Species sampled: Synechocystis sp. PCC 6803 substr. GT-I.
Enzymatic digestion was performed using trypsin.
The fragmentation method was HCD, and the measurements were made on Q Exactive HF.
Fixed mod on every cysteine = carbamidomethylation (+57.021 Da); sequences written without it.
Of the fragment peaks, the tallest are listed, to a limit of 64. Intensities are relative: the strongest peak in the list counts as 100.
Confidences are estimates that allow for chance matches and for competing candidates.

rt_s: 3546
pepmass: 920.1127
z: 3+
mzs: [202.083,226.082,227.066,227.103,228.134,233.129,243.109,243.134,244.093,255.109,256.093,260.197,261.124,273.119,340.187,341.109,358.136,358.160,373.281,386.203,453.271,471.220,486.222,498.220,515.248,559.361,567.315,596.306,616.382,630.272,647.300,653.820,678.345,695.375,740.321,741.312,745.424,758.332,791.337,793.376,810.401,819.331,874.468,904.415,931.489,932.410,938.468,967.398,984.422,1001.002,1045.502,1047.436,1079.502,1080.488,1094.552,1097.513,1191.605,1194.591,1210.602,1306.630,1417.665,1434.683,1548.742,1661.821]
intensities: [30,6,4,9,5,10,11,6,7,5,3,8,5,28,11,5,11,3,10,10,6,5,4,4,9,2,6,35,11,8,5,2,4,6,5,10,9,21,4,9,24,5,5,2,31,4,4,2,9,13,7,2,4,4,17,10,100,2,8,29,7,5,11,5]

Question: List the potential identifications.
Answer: NSALEDQPELLNQDPYGEEGWLIK
Confidence in the match: secure, 99%

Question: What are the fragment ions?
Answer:
m/z 202.083: b2
m/z 227.103: int(PE)
m/z 228.134: int(LN)
m/z 233.129: int(PY-CO)
m/z 243.109: int(NQ)
m/z 243.134: int(LE)
m/z 244.093: int(DQ)
m/z 255.109: b3-H2O
m/z 256.093: b3-NH3
m/z 260.197: y2
m/z 261.124: int(PY)
m/z 273.119: b3
m/z 340.187: int(PEL)
m/z 358.136: int(NQD)
m/z 358.160: int(LED)
m/z 373.281: y3
m/z 386.203: b4
m/z 453.271: int(PELL)
m/z 471.220: int(LNQD)
m/z 486.222: int(LEDQ)
m/z 498.220: b5-NH3
m/z 515.248: b5
m/z 559.361: y4
m/z 567.315: int(PELLN)
m/z 596.306: y10^2
m/z 616.382: y5
m/z 630.272: b6
m/z 653.820: y11^2
m/z 695.375: int(PELLNQ)
m/z 740.321: b7-H2O
m/z 741.312: b7-NH3
m/z 745.424: y6
m/z 758.332: b7
m/z 874.468: y7
m/z 931.489: y8
m/z 967.398: b9-NH3
m/z 984.422: b9
m/z 1001.002: y17^2
m/z 1079.502: b10-H2O
m/z 1080.488: b10-NH3
m/z 1094.552: y9
m/z 1097.513: b10
m/z 1191.605: y10
m/z 1210.602: b11
m/z 1306.630: y11
m/z 1417.665: y12-NH3
m/z 1434.683: y12
m/z 1548.742: y13
m/z 1661.821: y14

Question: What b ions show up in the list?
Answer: b2, b3, b4, b5, b6, b7, b9, b10 and b11.

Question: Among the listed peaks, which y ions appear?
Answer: y2, y3, y4, y5, y6, y7, y8, y9, y10, y11, y12, y13, y14 and y17.

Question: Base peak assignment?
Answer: The signal at m/z 1191.605 is annotated y10: the last 10 residues (PYGEEGWLIK), charge 1+.